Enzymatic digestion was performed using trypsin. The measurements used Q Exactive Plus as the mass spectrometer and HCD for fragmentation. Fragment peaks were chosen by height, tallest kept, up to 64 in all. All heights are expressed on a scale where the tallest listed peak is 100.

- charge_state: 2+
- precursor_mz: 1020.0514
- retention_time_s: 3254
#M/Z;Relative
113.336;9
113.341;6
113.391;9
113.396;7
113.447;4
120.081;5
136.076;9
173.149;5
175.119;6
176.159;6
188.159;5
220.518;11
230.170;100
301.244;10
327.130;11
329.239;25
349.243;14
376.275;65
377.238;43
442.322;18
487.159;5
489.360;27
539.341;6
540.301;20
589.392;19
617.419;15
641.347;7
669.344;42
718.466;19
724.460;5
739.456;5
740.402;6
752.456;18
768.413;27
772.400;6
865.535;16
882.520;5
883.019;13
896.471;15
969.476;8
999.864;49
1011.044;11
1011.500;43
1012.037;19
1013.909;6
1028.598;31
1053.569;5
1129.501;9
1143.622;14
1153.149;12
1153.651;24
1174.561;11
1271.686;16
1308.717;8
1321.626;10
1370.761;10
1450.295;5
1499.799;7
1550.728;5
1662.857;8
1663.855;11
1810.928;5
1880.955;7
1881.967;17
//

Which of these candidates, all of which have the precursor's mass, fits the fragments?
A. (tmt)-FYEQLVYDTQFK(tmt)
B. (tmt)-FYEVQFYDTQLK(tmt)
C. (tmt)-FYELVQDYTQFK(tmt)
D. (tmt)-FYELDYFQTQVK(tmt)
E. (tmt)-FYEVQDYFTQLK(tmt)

Chosen: E ((tmt)-FYEVQDYFTQLK(tmt)). Matches (b and y ions) = 8 for A, 16 for B, 8 for C, 7 for D and 20 for E.

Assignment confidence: very high
Ion assignments: 376.275 is y1, 489.360 is y2, 617.419 is y3, 718.466 is y4, 865.535 is y5, 1028.598 is y6, 1143.622 is y7, 1271.686 is y8, 1370.761 is y9, 1499.799 is y10, 1662.857 is y11, 377.238 is b1, 540.301 is b2, 669.344 is b3, 768.413 is b4, 896.471 is b5, 1011.500 is b6, 1174.561 is b7, 1321.626 is b8, 1550.728 is b10, 349.243 is a1, 641.347 is a3, 1011.044 is parent-H2O²⁺, 120.081 is F immonium, 136.076 is Y immonium, 230.170 is intact tag, 1663.855 is y11 isotope